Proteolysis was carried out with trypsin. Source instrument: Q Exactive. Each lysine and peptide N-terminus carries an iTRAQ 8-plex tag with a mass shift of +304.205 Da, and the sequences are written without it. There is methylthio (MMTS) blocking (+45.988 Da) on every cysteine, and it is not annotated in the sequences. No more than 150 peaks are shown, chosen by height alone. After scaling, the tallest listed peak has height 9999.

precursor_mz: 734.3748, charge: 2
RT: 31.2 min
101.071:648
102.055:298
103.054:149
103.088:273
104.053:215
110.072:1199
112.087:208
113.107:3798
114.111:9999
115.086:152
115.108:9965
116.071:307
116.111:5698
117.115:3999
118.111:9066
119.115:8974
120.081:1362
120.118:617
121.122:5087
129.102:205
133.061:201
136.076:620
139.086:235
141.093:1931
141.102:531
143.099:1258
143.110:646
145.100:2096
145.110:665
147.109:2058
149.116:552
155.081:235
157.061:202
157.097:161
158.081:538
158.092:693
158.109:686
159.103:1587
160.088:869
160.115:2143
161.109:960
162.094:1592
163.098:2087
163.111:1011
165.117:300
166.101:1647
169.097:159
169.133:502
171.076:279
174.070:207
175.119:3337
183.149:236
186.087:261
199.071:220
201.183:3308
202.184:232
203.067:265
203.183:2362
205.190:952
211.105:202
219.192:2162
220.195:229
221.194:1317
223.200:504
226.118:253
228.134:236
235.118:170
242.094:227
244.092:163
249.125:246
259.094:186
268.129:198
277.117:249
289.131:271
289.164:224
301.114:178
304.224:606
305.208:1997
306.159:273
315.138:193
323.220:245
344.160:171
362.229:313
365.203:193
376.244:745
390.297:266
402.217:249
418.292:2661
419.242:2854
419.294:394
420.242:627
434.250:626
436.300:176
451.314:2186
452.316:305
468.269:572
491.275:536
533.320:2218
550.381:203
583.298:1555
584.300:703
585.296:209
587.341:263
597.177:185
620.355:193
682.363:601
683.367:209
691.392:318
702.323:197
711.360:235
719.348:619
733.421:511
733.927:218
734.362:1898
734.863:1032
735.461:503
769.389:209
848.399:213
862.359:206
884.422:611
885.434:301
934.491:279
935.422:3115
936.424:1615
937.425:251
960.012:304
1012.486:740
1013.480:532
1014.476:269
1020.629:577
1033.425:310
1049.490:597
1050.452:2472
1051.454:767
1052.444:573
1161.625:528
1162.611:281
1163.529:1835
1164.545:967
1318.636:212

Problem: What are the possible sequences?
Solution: IN[Deamidated]SENADLMR
Reliability: 0.99
Other contenders: none

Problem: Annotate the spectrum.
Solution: 114.111 is tag reporter; 115.108 is tag reporter; 118.111 is tag reporter; 119.115 is tag reporter; 116.111 is tag reporter; 121.122 is tag reporter; 117.115 is tag reporter; 113.107 is tag reporter; 175.119 is y1; 935.422 is y8; 419.242 is y3; 418.292 is b1; 1050.452 is y9; 533.320 is b2; 936.424 is y8 M+1; 1051.454 is y9 M+1; 158.092 is y1-17; 420.242 is y3 M+1; 719.348 is y6; 120.118 is tag reporter; 419.294 is b1 M+1; 1033.425 is y9-17; 102.055 is imm E; 306.159 is y2; 289.131 is y2-17; 390.297 is a1; 937.425 is y8 M+2; 402.217 is y3-17; 104.053 is imm M; 848.399 is y7; 112.087 is imm R-17; 702.323 is y6-17; 620.355 is b3; 301.114 is int(NAD)